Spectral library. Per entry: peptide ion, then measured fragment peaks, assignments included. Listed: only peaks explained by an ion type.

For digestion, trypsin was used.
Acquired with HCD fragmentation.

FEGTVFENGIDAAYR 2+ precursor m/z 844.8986
<peaks>
- 120.081 : 100.0 (F immonium)
- 136.076 : 8.0 (Y immonium)
- 141.065 : 3.3 (internal GT-H2O)
- 158.092 : 5.7 (y1-NH3)
- 159.076 : 7.4 (internal GT)
- 169.061 : 5.5 (internal EG-H2O)
- 173.129 : 4.9 (internal TV-CO)
- 175.119 : 25.4 (y1)
- 183.112 : 2.8 (internal TV-H2O)
- 187.072 : 4.1 (internal EG)
- 201.123 : 5.7 (internal TV)
- 219.149 : 6.8 (internal VF-CO)
- 229.117 : 3.9 (internal ID)
- 240.134 : 13.8 (internal GTV-H2O)
- 247.145 : 6.0 (internal VF)
- 249.123 : 47.7 (a2)
- 258.108 : 2.8 (internal DAA)
- 258.144 : 3.1 (internal GTV)
- 270.108 : 12.2 (internal EGT-H2O)
- 277.118 : 45.5 (b2)
- 288.116 : 5.0 (internal EGT)
- 301.114 : 3.6 (internal ENG)
- 321.156 : 7.8 (y2-NH3)
- 334.139 : 11.4 (b3)
- 338.182 : 5.7 (y2)
- 392.194 : 3.1 (y3-NH3)
- 409.219 : 6.6 (y3)
- 417.176 : 18.0 (b4-H2O)
- 435.185 : 3.8 (b4)
- 463.233 : 2.6 (y4-NH3)
- 480.256 : 47.8 (y4)
- 516.245 : 5.2 (b5-H2O)
- 578.252 : 3.7 (y5-NH3)
- 595.283 : 10.2 (y5)
- 765.389 : 11.9 (y7)
- 862.401 : 6.6 (y8-NH3)
- 879.431 : 20.3 (y8)
- 990.463 : 4.2 (y9-H2O)
- 1008.474 : 17.5 (y9)
- 1138.513 : 3.6 (y10-NH3)
- 1155.543 : 37.0 (y10)
- 1254.616 : 8.9 (y11)
- 1412.676 : 7.9 (y13)
</peaks>
Confidence: very high, 99%